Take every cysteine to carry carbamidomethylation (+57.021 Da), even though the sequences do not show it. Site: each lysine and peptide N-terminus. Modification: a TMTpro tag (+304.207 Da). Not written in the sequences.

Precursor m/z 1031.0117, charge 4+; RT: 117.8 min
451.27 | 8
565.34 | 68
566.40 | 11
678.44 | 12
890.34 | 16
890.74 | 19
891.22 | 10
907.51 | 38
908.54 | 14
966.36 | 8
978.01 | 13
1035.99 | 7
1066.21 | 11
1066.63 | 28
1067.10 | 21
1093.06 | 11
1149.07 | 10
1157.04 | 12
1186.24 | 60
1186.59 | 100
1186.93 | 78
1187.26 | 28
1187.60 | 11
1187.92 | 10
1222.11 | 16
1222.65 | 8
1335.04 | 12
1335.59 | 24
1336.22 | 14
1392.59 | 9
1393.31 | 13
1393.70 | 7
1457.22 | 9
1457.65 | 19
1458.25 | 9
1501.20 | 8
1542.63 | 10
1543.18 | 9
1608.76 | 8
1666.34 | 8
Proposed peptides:
  LIPSPFPEVWHTMDDNEENLDESTIDNLNK | fairly confident, 90%
Mods: only the fixed ones | Theoretical neutral mass: 4120.0232 Da | Matched intensity: 32% | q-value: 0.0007 | Organism: Macaca mulatta | Cleavage: one end was not made by the enzyme | Order not fixed by the main ion series: L1-D14, N16-E17, E18-L20, T24-I25, D26-N27
Interpreted peaks:
451.27	y1
565.34	y2
566.40	y2 isotope
678.44	y3
907.51	y5
908.54	y5 isotope
978.01	b14 2+
1035.99	b15 2+
1157.04	b17 2+
1335.59	b20 2+
1392.59	b21 2+
1457.65	b22 2+
1501.20	b23 2+
1542.63	b24-H2O 2+ or b24-NH3 2+

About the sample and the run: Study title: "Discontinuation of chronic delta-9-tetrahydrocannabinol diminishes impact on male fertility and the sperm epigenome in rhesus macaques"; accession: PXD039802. The sample analysed here came from Macaca mulatta. The sample: run type: fraction series; material: seminal fluid; mixed conditions: pre-THC, moderate THC, heavy THC and post-discontinuation samples plus pooled reference. The protease here was trypsin. Analysis was carried out on Orbitrap Fusion. Low-resolution MS/MS; allow 0.5 m/z on fragment masses.